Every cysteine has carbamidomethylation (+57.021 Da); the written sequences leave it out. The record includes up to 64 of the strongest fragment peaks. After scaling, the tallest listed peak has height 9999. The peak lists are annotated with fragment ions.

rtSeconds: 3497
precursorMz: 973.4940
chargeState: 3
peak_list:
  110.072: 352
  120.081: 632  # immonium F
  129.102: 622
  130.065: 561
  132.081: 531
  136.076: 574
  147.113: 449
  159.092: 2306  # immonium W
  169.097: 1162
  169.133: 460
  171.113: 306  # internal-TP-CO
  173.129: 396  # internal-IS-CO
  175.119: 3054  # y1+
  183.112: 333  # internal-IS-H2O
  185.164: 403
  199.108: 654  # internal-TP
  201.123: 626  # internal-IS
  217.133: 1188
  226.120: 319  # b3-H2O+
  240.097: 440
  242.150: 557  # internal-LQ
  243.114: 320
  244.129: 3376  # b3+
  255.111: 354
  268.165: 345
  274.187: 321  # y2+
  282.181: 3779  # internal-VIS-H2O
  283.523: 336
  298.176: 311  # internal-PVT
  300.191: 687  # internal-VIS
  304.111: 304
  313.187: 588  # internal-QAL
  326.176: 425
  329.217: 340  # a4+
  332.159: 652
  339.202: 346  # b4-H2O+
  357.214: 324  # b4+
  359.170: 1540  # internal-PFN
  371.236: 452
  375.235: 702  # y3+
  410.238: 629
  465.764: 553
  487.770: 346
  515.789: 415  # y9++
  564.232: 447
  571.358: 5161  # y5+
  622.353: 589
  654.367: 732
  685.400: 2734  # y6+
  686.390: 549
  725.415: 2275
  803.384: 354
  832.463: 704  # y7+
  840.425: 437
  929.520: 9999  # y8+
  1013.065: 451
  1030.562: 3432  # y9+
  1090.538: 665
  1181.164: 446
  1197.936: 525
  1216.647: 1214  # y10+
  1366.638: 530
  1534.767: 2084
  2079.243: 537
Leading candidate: SGVISDTELQQALSNGTWTPFNPVTVR isolated at M+1
Match confidence: 75%
Competing matches: SGVISDTELQQALSN(+0.98)GTWTPFNPVTVR [10%]; something else [15%]
Protein: Programmed cell death protein 6 (PDCD6, O75340)
Protein positions: 40-66
Precursor neutral mass: 2917.460 Da (M+1 peak)

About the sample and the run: Derived from Homo sapiens. The protease here was trypsin. How were the ions fragmented? By HCD.